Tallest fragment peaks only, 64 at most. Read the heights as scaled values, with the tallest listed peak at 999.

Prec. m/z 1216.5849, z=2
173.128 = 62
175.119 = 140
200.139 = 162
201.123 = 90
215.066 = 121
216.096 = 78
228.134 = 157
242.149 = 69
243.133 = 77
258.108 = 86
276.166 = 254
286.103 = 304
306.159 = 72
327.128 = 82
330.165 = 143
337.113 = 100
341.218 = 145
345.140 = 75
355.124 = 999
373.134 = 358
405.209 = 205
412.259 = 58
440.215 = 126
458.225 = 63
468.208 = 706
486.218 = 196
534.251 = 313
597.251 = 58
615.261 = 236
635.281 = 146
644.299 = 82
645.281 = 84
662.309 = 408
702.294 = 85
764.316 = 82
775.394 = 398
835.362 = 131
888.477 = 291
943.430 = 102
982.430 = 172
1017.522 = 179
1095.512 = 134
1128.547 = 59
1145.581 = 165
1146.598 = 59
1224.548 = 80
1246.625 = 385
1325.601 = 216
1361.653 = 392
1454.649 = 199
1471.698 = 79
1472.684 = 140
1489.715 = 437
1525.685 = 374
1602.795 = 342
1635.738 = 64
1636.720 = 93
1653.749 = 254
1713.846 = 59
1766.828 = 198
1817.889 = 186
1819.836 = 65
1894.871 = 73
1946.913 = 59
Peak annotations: 173.13 internal-SL-CO | 175.12 y1 | 201.12 internal-SL | 215.07 b2 | 216.10 internal-SQ | 242.15 internal-QL | 243.13 internal-LE | 258.11 a3 | 276.17 y2 | 286.10 b3 | 330.17 internal-SLE | 345.14 a4 | 355.12 b4-H2O | 373.13 b4 | 405.21 y3 | 458.23 a5 | 468.21 b5-H2O | 486.22 b5 | 534.25 y4 | 597.25 b6-H2O | 615.26 b6 | 644.30 y5-H2O | 645.28 y5-NH3 | 662.31 y5 | 702.29 b7 | 775.39 y6 | 888.48 y7 | 943.43 b9 | 1017.52 y8 | 1128.55 y9-NH3 | 1145.58 y9 | 1246.63 y10 | 1361.65 y11 | 1471.70 y12-H2O | 1472.68 y12-NH3 | 1489.72 y12 | 1602.80 y13 | 1817.89 y15 | 1946.91 y16
Sequence: (fo)-DAASLESQLQDTQELLQEETR
Posterior probability: 0.85
Alternative assignments: other, 0.15
Mods: formylation on the N-terminus
Molecular formula: C99H162N28O43
Calculated mass: 2431.1351 Da
Precursor mass error: +8.3 ppm
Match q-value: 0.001
Precursor neutral mass: 2431.155 Da

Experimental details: Protein digestion was performed with trypsin. Instrument: Orbitrap Fusion Lumos, HCD.